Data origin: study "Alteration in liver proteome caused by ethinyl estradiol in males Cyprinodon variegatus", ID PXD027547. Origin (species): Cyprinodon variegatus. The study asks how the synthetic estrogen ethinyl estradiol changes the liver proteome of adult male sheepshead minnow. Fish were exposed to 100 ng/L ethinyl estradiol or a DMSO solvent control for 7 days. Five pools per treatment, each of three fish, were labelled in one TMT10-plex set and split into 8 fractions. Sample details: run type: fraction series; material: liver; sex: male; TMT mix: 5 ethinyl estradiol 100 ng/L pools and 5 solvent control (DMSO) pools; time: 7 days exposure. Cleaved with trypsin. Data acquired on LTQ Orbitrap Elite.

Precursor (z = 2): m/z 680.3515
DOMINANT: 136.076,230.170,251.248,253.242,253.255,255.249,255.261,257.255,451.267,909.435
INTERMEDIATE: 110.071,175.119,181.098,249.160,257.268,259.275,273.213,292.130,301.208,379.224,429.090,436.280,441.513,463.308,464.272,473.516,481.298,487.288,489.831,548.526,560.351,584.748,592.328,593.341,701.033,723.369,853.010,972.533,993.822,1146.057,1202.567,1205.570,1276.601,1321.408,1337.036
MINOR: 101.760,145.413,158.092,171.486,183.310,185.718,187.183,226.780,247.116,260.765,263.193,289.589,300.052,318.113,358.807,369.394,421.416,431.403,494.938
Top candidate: (tmt)-AYQMADYLR
Assignment confidence: almost certain, 98%
Competing matches: none found
Calculated monoisotopic mass: 1358.6856 Da
Bonds covered: 6 of 8
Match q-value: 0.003
Measured neutral mass: 1358.688 Da
Order not shown by the fragments: A5-D6, Y7-L8
Annotated peaks: [(230.170, "intact tag"), (136.076, "immonium Y"), (909.435, "b6"), (451.267, "y3"), (592.328, "b3"), (175.119, "y1"), (301.208, "b1"), (273.213, "a1"), (723.369, "b4"), (464.272, "b2"), (436.280, "a2"), (158.092, "y1-NH3"), (318.113, "int(MAD)")]